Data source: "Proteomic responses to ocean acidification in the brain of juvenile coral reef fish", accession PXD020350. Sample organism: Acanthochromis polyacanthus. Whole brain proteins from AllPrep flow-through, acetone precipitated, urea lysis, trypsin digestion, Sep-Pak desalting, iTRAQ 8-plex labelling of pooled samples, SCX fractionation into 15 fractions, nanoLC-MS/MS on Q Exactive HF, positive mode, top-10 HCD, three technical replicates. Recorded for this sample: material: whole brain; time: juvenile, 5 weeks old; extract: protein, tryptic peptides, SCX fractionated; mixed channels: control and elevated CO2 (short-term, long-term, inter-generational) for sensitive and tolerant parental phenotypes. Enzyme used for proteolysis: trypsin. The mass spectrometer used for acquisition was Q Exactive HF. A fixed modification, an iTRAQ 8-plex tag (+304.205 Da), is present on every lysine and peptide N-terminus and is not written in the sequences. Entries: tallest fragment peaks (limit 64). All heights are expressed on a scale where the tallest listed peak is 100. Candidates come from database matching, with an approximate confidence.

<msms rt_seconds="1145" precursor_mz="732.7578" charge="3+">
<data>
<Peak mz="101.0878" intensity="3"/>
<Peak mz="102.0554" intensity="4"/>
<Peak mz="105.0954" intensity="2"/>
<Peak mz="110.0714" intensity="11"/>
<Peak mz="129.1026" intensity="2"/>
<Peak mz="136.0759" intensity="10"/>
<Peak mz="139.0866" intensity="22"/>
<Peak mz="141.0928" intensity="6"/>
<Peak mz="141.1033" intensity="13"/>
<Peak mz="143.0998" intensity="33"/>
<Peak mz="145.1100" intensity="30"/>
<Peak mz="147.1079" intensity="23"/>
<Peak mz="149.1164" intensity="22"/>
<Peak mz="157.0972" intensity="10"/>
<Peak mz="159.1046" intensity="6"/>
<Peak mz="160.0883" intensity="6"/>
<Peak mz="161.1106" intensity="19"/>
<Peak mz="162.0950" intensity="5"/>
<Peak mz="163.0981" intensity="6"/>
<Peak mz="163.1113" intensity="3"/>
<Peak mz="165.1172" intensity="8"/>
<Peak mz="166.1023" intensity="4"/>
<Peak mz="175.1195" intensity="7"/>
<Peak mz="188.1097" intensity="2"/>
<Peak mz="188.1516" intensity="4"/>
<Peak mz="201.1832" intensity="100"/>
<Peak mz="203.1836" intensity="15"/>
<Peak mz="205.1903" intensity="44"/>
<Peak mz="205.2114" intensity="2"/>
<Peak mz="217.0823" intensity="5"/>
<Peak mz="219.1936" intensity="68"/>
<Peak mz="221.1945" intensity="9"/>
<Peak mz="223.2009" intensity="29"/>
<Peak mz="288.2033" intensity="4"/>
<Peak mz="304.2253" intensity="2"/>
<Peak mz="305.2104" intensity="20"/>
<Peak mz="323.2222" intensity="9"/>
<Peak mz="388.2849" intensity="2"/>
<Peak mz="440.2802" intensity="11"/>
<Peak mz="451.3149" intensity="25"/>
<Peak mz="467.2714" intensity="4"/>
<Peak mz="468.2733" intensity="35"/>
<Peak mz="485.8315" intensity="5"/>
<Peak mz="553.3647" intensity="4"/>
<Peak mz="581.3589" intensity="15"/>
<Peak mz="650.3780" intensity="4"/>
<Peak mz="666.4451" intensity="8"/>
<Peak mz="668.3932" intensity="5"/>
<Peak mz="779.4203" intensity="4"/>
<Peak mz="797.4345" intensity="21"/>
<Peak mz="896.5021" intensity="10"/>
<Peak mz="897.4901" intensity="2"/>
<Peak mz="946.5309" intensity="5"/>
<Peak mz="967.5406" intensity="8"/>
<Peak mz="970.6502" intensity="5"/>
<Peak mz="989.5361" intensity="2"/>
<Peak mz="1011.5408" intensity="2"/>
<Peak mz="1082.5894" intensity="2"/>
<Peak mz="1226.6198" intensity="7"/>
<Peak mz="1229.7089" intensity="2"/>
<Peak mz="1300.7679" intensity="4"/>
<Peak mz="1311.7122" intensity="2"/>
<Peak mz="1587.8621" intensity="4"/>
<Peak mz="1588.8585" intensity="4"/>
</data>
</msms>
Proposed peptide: YLSEVASGDSKK (prob. 0.99)
Modified residues: only the fixed ones
Formula: C76[13C]21H162N23[15N]3O30
Bonds covered: 8 of 11
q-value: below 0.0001
Residues the ladder does not order: S7-D9, S10-K11
Assignments:
ion	m/z
y1 +K	451.3149
y3 +SK	970.6502
y3^2	485.8315
y7	1300.7679
b1 +Y	468.2733
b2 +L	581.3589
b3 +S	668.3932
b4 +E	797.4345
b5 +V	896.5021
b6 +A	967.5406
b9 +SGD	1226.6198
b3-H2O	650.3780
b4-H2O	779.4203
a1	440.2802
a2	553.3647
imm(E)	102.0554
imm(Y)	136.0759
cleaved tag	305.2104